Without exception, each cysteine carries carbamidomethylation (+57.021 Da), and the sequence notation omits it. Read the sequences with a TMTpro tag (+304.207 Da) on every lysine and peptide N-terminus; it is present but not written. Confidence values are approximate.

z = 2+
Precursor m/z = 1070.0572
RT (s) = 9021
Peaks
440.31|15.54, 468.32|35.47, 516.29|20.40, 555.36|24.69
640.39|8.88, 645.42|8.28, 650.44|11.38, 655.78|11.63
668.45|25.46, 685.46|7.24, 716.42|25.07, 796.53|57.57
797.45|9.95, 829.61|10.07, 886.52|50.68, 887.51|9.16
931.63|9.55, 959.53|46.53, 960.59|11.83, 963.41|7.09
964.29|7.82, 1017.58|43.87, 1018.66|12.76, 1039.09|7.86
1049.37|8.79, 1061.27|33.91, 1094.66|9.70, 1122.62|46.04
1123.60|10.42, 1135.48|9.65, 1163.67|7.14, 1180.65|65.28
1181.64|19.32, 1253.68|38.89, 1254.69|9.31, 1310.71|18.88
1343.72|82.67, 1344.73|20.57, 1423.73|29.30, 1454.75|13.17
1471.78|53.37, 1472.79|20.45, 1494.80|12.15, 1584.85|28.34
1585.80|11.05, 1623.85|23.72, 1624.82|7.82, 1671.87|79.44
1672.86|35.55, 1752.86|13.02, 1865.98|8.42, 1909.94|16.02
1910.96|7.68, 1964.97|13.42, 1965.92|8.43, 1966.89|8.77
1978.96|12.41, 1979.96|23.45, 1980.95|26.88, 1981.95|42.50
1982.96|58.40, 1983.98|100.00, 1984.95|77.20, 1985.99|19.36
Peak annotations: y4 516.29, y5 +E 645.42, y6 +A 716.42, y7 +L 829.61, y8 +G 886.52, y9 +M 1017.58, y10 +Y 1180.65, y11 +Y 1343.72, y12 +Q 1471.78, y13 +L 1584.85, y14 +S 1671.87, b1 +Y 468.32, b2 +S 555.36, b3 +L 668.45, b4 +Q 796.53, b5 +Y 959.53, b6 +Y 1122.62, b7 +M 1253.68, b8 +G 1310.71, b9 +L 1423.73, b10 +A 1494.80, b11 +E 1623.85, b12 +E 1752.86, b13 +L 1865.98, b14 +V 1964.97, y10-NH3 1163.67, y12-NH3 1454.75, b3-H2O 650.44, a1 440.31, a3 640.39, a5 931.63, a6 1094.66, prec-H2O^2 1061.27, b4+i 797.45, y8+i 887.51, b5+i 960.59, y9+i 1018.66, b6+i 1123.60, y10+i 1181.64, b7+i 1254.69, y11+i 1344.73, y12+i 1472.79, y13+i 1585.80, b11+i 1624.82, y14+i 1672.86, b14+i 1965.92
Suggested sequence: YSLQYYMGLAEELVR - secure, 99%
Mods: only the fixed ones
Chemical formula: C92[13C]7H152N20[15N]2O28S
Theoretical neutral mass: 2138.1043 Da
Error: -2.1 ppm
Matched intensity: 72%
Protein: Pyruvate carboxylase, mitochondrial (PC, P11498)
Measured neutral mass: 2138.100 Da

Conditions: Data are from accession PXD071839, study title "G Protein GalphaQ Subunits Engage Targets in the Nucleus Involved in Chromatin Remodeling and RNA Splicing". The biological material was derived from Homo sapiens. Sample conditions: strain: HEK293A; material: cells; extract: streptavidin pulldown of biotinylated proteins; multiplexed conditions: Galphaq(Q209L)-TurboID, Galphaq(wild type)-TurboID, TurboID-CaaX control. Digested with trypsin. The spectra come from Orbitrap Fusion, and fragmentation was by CID. Low-resolution MS/MS; allow 0.5 m/z on fragment masses.